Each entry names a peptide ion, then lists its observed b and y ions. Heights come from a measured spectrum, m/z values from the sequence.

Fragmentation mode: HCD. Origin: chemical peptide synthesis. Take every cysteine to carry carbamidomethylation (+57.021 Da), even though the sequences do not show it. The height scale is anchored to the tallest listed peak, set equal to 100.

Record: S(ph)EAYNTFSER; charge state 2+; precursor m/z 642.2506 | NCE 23
175.119	6	y1
297.048	15	b2
304.162	4	y2
368.085	43	b3
391.194	18	y3
458.712	5	y7^2+
494.230	8	y8^2+
531.149	6	b4
538.262	17	y4
639.310	25	y5
645.192	2	b5
746.239	1	b6
753.353	56	y6
916.416	100	y7
987.453	29	y8
1116.496	1	y9

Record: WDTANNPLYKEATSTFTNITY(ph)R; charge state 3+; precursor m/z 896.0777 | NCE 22
175.119	13	y1
302.114	13	b2
418.149	15	y2
519.196	49	y3
591.763	6	y9^2+
632.280	19	y4
666.815	19	b11^2+
677.806	7	y11^2+
746.323	43	y5
752.857	41	b13^2+
796.373	16	b14^2+
806.374	12	y13^2+
846.897	21	b15^2+
847.371	100	y6
887.906	25	y14^2+
912.421	22	b8
920.431	24	b16^2+
970.955	30	b17^2+
992.974	45	y16^2+
994.439	71	y7
1027.976	17	b18^2+
1049.996	16	y17^2+
1075.484	15	b9
1084.518	22	b19^2+
1095.487	29	y8
1107.017	23	y18^2+
1142.536	18	y19^2+
1182.519	25	y9
1193.060	31	y20^2+
1250.573	13	y21^2+
1283.567	16	y10

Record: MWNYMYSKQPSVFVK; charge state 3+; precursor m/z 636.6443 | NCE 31
147.113	38	y1
197.128	2	y3^2+
246.181	22	y2
318.127	51	b2
338.705	7	y6^2+
393.250	30	y3
432.170	19	b3
466.782	5	y8^2+
492.318	4	y4
510.298	5	y9^2+
579.350	6	y5
591.830	17	y10^2+
595.233	10	b4
657.350	27	y11^2+
676.403	100	y6
726.274	3	b5
738.881	31	y12^2+
795.903	77	y13^2+
804.461	15	y7
888.943	43	y14^2+
932.556	13	y8
1019.588	32	y9
1104.464	1	b8
1182.652	27	y10
1232.523	2	b9
1313.692	13	y11
1476.755	3	y12

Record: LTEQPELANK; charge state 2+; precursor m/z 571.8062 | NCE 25
147.113	3	y1
215.139	29	b2
261.156	6	y2
332.193	9	y3
336.190	10	y6^2+
344.182	5	b3
400.219	2	y7^2+
445.277	6	y4
464.740	10	y8^2+
472.240	18	b4
515.264	11	y9^2+
574.320	3	y5
671.372	100	y6
698.336	1	b6
799.431	18	y7
811.420	2	b7
882.457	2	b8
928.473	41	y8
1029.521	12	y9

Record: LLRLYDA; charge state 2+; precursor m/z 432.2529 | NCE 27
205.082	66	y2
227.175	16	b2
330.216	5	b5^2+
368.145	5	y3
383.277	24	b3
387.729	59	b6^2+
481.229	2	y4
496.361	23	b4
637.330	77	y5
659.424	85	b5
750.414	59	y6
774.451	100	b6

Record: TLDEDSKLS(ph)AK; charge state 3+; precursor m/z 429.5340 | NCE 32
147.113	100	y1
215.139	42	b2
218.150	24	y2
330.166	7	b3
357.183	9	y6^2+
626.327	7	y5
713.359	21	y6
828.386	23	y7

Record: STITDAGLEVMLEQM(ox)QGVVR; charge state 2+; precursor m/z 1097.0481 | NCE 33
175.119	45	y1
189.087	18	b2
274.187	29	y2
302.171	4	b3
373.256	7	y3
403.219	16	b4
430.277	37	y4
518.246	9	b5
558.336	26	y5
589.283	7	b6
646.304	26	b7
705.371	28	y6
759.388	20	b8
833.430	51	y7
888.431	17	b9
962.472	76	y8
987.499	7	b10
1075.556	71	y9
1206.597	100	y10
1305.665	73	y11
1434.708	55	y12
1547.792	18	y13
1604.813	34	y14

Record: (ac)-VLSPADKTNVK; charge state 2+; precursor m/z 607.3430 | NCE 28
147.113	10	y1
246.181	4	y2
255.170	70	b2
342.202	19	b3
360.224	2	y3
388.219	2	y7^2+
427.735	4	b8^2+
436.745	87	y8^2+
461.272	5	y4
480.261	63	y9^2+
536.803	34	y10^2+
589.367	10	y5
704.394	6	y6
775.431	8	y7
854.462	4	b8
872.484	100	y8
959.516	36	y9
968.505	5	b9
1067.573	3	b10
1072.600	8	y10

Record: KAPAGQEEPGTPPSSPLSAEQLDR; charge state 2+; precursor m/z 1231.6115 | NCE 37
175.119	25	y1
200.139	3	b2
290.146	4	y2
368.229	4	b4
403.230	4	y3
531.289	16	y4
553.309	4	b6
650.331	1	y12^2+
660.331	5	y5
682.352	8	b7
698.857	22	y13^2+
731.368	8	y6
811.394	18	b8
818.400	12	y7
826.418	2	y16^2+
866.431	4	b18^2+
931.484	2	y8
965.469	2	b10
1028.537	28	y9
1030.500	2	b21^2+
1066.516	10	b11
1115.569	11	y10
1163.569	1	b12
1202.601	8	y11
1299.654	21	y12
1396.707	100	y13
1497.754	5	y14
1554.776	6	y15
1651.829	54	y16
1780.871	4	y17
1909.914	3	y18

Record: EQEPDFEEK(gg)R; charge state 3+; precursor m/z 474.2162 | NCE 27
175.119	8	y1
209.132	1	y2^2+
258.108	7	b2
273.653	2	y3^2+
338.175	2	y4^2+
387.151	6	b3
411.709	11	y5^2+
417.257	17	y2
469.222	5	y6^2+
517.749	100	y7^2+
546.299	44	y3
582.270	2	y8^2+
599.231	5	b5
675.342	35	y4
746.299	5	b6
822.410	20	y5
937.437	15	y6
1034.490	1	y7

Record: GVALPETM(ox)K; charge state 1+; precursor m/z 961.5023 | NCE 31
228.134	13	b3
294.148	4	y2
341.218	3	b4
395.196	17	y3
524.238	2	y4
621.291	100	y5
668.361	5	b7
734.375	14	y6
805.412	8	y7
815.397	6	b8

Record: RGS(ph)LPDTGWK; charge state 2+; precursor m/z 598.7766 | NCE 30
147.113	51	y1
214.130	12	b2
333.192	20	y2
381.128	5	b3
390.214	13	y3
491.261	100	y4
494.212	4	b4
606.288	3	y5
703.341	23	y6
706.292	47	b6
807.340	3	b7
816.425	17	y7
864.361	21	b8
983.423	4	y8
1050.440	20	b9